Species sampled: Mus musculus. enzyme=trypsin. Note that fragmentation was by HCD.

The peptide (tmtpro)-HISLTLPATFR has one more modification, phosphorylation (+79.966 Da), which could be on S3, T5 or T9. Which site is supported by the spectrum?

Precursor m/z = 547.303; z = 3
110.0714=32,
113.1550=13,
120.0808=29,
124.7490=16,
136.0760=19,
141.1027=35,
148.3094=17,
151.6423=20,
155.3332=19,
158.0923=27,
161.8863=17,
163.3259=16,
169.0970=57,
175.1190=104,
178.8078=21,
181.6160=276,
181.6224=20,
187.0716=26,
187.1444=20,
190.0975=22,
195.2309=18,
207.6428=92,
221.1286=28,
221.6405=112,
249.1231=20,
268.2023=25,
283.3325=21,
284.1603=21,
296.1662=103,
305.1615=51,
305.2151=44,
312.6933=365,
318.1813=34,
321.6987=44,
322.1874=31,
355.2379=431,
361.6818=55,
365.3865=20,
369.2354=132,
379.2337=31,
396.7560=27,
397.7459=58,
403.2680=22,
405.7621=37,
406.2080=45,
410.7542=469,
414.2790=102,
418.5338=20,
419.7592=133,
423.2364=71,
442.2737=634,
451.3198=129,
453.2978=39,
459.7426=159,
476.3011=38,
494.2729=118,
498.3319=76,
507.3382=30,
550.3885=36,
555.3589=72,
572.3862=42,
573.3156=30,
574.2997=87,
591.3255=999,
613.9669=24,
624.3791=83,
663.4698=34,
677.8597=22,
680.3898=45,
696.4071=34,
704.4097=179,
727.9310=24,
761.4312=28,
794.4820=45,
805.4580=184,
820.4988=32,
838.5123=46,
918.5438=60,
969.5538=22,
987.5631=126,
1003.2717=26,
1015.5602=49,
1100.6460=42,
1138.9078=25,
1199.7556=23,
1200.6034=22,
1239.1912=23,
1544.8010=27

Checked against b3^2 at 361.6818, y7 at 805.4580 and y8 at 918.5438: S3 fits, no fit for T5. The ions y5 at 591.3255, y6 at 704.4097 and y7 at 805.4580 fit S3 and not T9. The site is S3: (tmtpro)-HIS(ph)LTLPATFR.

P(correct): 99%
Ions assigned:
  591.3255 y5
  442.2737 b1
  312.6933 b3-H3PO4^2
  805.4580 y7
  704.4097 y6
  459.7426 b5-H2O^2
  419.7592 b5-H3PO4^2
  369.2354 b4-H3PO4^2
  987.5631 y9-H3PO4
  494.2729 y4
  221.6405 b1^2
  175.1190 y1
  296.1662 y5^2
  414.2790 a1
  574.2997 y5-NH3
  624.3791 b3-H3PO4
  555.3589 b2
  423.2364 y3
  918.5438 y8
  169.0970 internal PA
  361.6818 b3^2
  305.1615 y2-NH3
  838.5123 b5-H3PO4
  406.2080 y3-NH3
  305.2151 tag ion
  1100.6460 y10-H3PO4
  476.3011 b6-H3PO4^2
  141.1027 internal PA-CO
  110.0714 Imm-H
  322.1874 y2
  573.3156 y5-H2O
  120.0808 Imm-F
  221.1286 internal TF-CO
  158.0923 y1-NH3
  249.1231 internal TF